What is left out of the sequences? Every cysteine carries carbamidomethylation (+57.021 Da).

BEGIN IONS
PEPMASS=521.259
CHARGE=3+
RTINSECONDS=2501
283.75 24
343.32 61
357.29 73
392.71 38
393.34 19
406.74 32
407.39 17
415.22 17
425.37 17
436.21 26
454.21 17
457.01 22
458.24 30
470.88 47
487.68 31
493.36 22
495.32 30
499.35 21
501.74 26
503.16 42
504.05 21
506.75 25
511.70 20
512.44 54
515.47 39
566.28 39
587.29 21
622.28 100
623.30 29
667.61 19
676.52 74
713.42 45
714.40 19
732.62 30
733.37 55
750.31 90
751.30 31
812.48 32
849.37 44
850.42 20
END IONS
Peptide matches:
1) PLFHAFVQWCEK (very high)
Modified residues: only the fixed ones
Molecular formula: C75H104N18O17S
Calculated mass: 1560.7548 Da
Explained intensity: 57%
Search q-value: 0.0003
Precursor neutral mass: 1560.755 Da
Cleavage: one end was not made by the enzyme
Annotation: 622.28 = y4, 750.31 = y5, 676.52 = y10^2, 357.29 = b6^2, 470.88 = b8^2, 713.42 = b6, 849.37 = y6, 515.47 = precursor-H2O^3, 566.28 = b5, 406.74 = b7^2, 812.48 = b7, 751.30 = y5 13C, 495.32 = b4, 623.30 = y4 13C, 436.21 = y3, 283.75 = b5^2, 850.42 = y6 13C, 714.40 = b6 13C, 425.37 = y6^2

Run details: Conditions of this sample: run type: standard; material: synthetic tryptic peptide pool. Acquisition details: instrument Orbitrap Fusion ETD, fragmentation CID. The fragment scans are low resolution (about ±0.5 m/z). Material: synthetic peptides.